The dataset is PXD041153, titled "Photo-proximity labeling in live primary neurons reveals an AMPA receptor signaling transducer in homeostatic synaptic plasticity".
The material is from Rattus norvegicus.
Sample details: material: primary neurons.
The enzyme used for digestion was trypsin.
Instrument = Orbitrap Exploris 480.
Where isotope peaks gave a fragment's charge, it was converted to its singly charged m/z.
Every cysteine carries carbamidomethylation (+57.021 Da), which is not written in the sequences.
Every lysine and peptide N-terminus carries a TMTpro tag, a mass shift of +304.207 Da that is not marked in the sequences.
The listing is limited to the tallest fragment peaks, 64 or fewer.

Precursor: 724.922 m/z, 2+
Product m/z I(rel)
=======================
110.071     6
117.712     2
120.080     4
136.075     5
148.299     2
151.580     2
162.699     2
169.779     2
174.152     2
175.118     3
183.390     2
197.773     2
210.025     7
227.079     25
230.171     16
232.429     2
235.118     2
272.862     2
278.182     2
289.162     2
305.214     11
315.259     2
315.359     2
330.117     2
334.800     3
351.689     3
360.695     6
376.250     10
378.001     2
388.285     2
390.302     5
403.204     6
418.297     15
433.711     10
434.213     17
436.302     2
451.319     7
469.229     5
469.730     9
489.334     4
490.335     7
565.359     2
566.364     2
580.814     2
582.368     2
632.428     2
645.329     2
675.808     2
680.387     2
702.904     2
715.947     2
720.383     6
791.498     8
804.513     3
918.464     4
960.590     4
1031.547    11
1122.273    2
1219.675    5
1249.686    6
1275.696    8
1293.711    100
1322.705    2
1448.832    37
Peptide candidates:
1. ILTATIENNR - 90%
PTMs: only the fixed ones; Formula: C56[13C]7H110N16[15N]2O20; Matched intensity: 23%; Backbone bonds with an ion: 7 of 9; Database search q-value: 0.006; Stretches of unproven order: A4-T5, I6-E7
Peak annotations: y1 = 175.118 | y2 = 289.162 | whole tag = 305.214 | a1 = 390.302 | y3 = 403.204 | b1 = 418.297 | b3 = 632.428 | y5 = 645.329 | b5 = 804.513 | y8 = 918.464 | y9 = 1031.547 | precursor = 1448.832